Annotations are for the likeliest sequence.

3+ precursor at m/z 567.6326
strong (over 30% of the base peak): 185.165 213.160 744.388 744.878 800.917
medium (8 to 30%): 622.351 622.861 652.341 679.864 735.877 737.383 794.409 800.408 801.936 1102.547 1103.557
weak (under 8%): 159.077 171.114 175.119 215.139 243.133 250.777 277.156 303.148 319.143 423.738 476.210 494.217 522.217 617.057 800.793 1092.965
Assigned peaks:
| m/z | ion |
|---|---|
| 800.408 | y7 |
| 1102.547 | y9 +C(+71.04)K |
| 744.878 | y13++ |
| 794.409 | y14++ +V |
| 213.160 | b2 +LV |
| 735.877 | y13-H2O++ |
| 185.165 | a2 |
| 303.148 | int C(+71.04)K |
| 1103.557 | y9 iso1 |
First choice: LVGESLC(+71.04)KPEEANLK (low, 40%)
Observed mass: 1699.876 Da

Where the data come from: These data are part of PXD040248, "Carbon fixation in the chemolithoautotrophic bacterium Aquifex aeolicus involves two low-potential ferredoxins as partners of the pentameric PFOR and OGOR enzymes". The origin of the sample is Aquifex aeolicus. Experimental condition: strain: VF5; material: cells; medium: SME mineral medium with H2/CO2 and thiosulfate; time: late exponential phase; extract: soluble fraction. Peptides were produced with trypsin as the protease. Run on Q Exactive, fragmented with HCD.